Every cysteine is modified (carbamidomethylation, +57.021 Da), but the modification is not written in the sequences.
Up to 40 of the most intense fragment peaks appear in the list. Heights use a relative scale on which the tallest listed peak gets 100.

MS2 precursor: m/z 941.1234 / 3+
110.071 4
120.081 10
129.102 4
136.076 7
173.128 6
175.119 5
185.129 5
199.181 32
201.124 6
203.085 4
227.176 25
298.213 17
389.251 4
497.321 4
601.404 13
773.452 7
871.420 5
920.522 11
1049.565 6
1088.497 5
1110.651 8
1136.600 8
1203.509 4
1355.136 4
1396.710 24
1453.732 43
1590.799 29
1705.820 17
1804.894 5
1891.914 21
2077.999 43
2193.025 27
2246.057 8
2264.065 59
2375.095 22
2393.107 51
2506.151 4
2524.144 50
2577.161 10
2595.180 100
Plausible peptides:
- LLAMEADWSVDHGPYSEFGDLVTLR (confidence 99%)
Modifications: none
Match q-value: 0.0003
Neutral mass: 2820.348 Da
Stretches of unproven order: P14-Y15, G19-D20, L21-V22, T23-L24
Fragment matches:
175.119 y1
389.251 y3
601.404 y5
773.452 y7
920.522 y8
1049.565 y9
1136.600 y10
1396.710 y12
1453.732 y13
1590.799 y14
1705.820 y15
1804.894 y16
1891.914 y17
2077.999 y18
2193.025 y19
2264.065 y20
2393.107 y21
2524.144 y22
2595.180 y23
227.176 b2
298.213 b3
1088.497 y19-NH3++
2246.057 y20-H2O
2375.095 y21-H2O
2506.151 y22-H2O
2577.161 y23-H2O
199.181 a2
173.128 internal VT-CO
185.129 internal LA
201.124 internal VT
203.085 internal AM
110.071 Imm-H
120.081 Imm-F
136.076 Imm-Y

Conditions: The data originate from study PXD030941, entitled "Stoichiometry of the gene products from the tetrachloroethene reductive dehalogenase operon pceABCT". Protease for the digest: trypsin. These spectra were measured on Orbitrap Exploris 480.